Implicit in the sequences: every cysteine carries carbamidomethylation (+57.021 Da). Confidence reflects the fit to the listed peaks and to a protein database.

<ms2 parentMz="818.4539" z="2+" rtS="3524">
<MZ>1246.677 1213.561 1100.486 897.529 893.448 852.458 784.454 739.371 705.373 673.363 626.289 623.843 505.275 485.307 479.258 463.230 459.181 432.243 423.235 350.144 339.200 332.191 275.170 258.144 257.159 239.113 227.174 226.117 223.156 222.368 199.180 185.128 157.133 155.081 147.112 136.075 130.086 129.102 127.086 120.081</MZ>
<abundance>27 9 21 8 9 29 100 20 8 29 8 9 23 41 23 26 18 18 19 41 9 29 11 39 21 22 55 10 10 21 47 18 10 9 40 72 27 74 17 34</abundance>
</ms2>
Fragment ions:
- y1 +K, 147.11
- y2 +Q, 275.17
- y4 +PL, 485.31
- y7 +PTT, 784.45
- y8 +I, 897.53
- y11 +PDH, 1246.68
- y11++, 623.84
- y12++ +Y, 705.37
- b2 +LL, 227.17
- b6, 739.37
- b7 +I, 852.46
- y1-H2O, 129.10
- y1-NH3, 130.09
- y2-H2O, 257.16
- y2-NH3, 258.14
- a2, 199.18
- int PLQ, 339.20
- int PDH, 350.14
- int PDHI, 463.23
- imm Y, 136.08
Peptide candidates:
1. LLYPDHIPTTPLQK - 99%
Precursor error: -6.1 ppm; Matched intensity: 66%; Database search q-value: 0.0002; Protein match: Ubiquinone biosynthesis protein COQ4 homolog, mitochondrial (Coq4, Q8BGB8); Position in protein: 37-50; Organism: Mus musculus; Neutral mass: 1634.893 Da

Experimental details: Derived from Mus musculus. Proteins were subjected to digestion with trypsin. Acquisition: HCD on Q Exactive HF.